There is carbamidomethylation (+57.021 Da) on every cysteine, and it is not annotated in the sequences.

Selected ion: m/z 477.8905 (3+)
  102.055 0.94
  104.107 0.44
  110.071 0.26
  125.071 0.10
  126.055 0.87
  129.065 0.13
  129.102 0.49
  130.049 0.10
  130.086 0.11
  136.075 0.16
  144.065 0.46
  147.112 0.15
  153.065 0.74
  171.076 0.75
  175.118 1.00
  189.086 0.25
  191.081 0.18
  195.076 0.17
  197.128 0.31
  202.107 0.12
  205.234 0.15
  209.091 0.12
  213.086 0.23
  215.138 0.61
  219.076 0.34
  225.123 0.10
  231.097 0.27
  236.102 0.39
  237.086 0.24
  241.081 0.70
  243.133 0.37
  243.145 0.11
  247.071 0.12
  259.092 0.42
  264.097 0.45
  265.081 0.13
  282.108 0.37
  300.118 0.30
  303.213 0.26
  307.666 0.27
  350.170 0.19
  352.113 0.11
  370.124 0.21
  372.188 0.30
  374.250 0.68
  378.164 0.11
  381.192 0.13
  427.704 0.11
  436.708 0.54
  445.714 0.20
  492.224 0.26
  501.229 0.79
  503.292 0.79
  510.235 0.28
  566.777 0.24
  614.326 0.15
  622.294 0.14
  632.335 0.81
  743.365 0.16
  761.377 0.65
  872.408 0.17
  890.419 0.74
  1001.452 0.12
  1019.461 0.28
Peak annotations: immonium E (102.055); a1 (144.065); y1 (175.118); int LE-CO (215.138); int LE-H2O (225.123); int EE-CO (231.097); int EE-H2O (241.081); int LE (243.133); y4-H2O²⁺ (243.145); int EE (259.092); b2-H2O (282.108); b2 (300.118); y2 (303.213); y5-H2O²⁺ (307.666); y6-H2O²⁺ (372.188); y3 (374.250); y6²⁺ (381.192); y7-H2O²⁺ (436.708); y7²⁺ (445.714); y8-H2O²⁺ (501.229); y4 (503.292); y8²⁺ (510.235); y9²⁺ (566.777); y5-H2O (614.326); y10-NH3²⁺ (622.294); y5 (632.335); y6-H2O (743.365); y6 (761.377); y7-H2O (872.408); y7 (890.419); y8-H2O (1001.452); y8 (1019.461)
Suggested sequence: [Acetyl]-EQLEEEEEAKR
Probability: 90%
Mods: acetylation on the N-terminus
Chemical formula: C58H94N16O26
Calculated monoisotopic mass: 1430.6525 Da
Precursor error: -2.0 ppm
Species: Mus musculus
Neutral mass: 1430.650 Da

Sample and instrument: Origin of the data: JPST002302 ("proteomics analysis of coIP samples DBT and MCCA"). The analysed material came from Mus musculus. Conditions of this sample: genotype: wild type; treatment: anti-MCCA antibody pull-down. Proteins were subjected to digestion with trypsin. Spectra from Q Exactive, fragmentation method HCD.